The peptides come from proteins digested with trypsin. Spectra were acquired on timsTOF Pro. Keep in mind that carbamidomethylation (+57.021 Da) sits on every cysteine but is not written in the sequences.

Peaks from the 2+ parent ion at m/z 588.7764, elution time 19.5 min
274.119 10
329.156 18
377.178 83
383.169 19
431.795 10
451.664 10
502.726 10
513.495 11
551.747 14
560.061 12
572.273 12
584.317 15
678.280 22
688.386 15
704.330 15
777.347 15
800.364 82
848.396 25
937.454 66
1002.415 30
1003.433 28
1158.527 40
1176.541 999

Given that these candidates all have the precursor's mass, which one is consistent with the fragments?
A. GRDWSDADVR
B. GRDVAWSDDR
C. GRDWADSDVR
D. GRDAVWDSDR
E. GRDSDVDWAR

Best fit: D
For the b and y ions, the match counts are 3 for A, 4 for B, 3 for C, 7 for D and 3 for E.

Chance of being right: 99%
Fragment assignments:
y3 377.178
y5 678.280
y6 777.347
y7 848.396
b3 329.156
b7 800.364
b9 1002.415
y9-NH3^2 551.747
b4-NH3 383.169